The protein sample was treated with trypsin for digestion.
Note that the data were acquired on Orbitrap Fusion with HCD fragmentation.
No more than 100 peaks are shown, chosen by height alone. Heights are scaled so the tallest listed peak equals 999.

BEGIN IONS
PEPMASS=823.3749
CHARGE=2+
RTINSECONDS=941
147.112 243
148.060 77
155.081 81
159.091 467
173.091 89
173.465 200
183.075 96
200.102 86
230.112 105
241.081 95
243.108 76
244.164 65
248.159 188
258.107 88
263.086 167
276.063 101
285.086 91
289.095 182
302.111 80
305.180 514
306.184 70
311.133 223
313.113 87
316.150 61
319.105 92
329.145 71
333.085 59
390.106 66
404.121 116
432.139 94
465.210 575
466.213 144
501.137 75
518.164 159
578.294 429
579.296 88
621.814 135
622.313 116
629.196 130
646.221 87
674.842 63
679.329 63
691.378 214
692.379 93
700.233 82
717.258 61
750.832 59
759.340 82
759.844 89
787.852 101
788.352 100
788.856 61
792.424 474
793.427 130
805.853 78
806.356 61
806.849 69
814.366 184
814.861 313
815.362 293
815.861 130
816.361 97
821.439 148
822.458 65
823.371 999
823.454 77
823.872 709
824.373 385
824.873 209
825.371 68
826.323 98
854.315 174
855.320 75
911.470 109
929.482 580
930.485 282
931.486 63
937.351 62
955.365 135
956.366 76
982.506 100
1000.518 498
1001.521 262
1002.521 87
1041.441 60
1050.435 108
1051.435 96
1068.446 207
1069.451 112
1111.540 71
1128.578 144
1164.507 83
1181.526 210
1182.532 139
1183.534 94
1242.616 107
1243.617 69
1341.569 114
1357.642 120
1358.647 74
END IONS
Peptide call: AGC[Carbamidomethyl]DNQAHTLLC[Carbamidomethyl]GTK
Chance of being right: 99%
Close rivals: n/a
Molecular formula: C65H108N22O24S2 | Calculated monoisotopic mass: 1644.7348 Da | Error: +0.3 ppm | Intensity explained: 81% | Bonds covered: 14 of 14 | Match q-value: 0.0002 | Measured neutral mass: 1644.735 Da
Fragment ions: y1+ 147.112, y2+ 248.159, y3+ 305.180, y4+ 465.210, y5+ 578.294, y6+ 691.378, y7+ 792.424, y8+ 929.482, y9+ 1000.518, y10+ 1128.578, y11+ 1242.616, y11++ 621.814, y12+ 1357.642, y12++ 679.329, y13++ 759.340, y14++ 787.852, b3+ 289.095, b4+ 404.121, b5+ 518.164, b6+ 646.221, b7+ 717.258, b8+ 854.315, b9+ 955.365, b10+ 1068.446, b11+ 1181.526, b12+ 1341.569, y8-H2O+ 911.470, y9-H2O+ 982.506, y13-NH3++ 750.832, b5-NH3+ 501.137, b6-NH3+ 629.196, b7-NH3+ 700.233, b9-H2O+ 937.351, b10-H2O+ 1050.435, b11-NH3+ 1164.507, a8+ 826.323, parent-H2O++ 814.366, parent-NH3++ 814.861, parent++ 823.371, internal QA 200.102, internal NQ 243.108, internal C[Carbamidomethyl]D 276.063, internal C[Carbamidomethyl]GT 319.105, internal GC[Carbamidomethyl]D 333.085, internal C[Carbamidomethyl]DN 390.106, y3+ 13C 306.184, y4+ 13C 466.213, y5+ 13C 579.296, y11++ 13C 622.313, y6+ 13C 692.379, y13++ 13C 759.844, y14++ 13C 788.352, y14++ 13C2 788.856, y7+ 13C 793.427, parent-NH3++ 13C 815.362, parent-NH3++ 13C2 815.861, parent-NH3++ 13C3 816.361, parent++ 13C 823.872, parent++ 13C2 824.373, parent++ 13C3 824.873, b8+ 13C 855.320, y8+ 13C 930.485, y8+ 13C2 931.486, b9+ 13C 956.366, y9+ 13C 1001.521, y9+ 13C2 1002.521, b10-H2O+ 13C 1051.435, b10+ 13C 1069.451, b11+ 13C 1182.532, b11+ 13C2 1183.534, y11+ 13C 1243.617, y12+ 13C 1358.647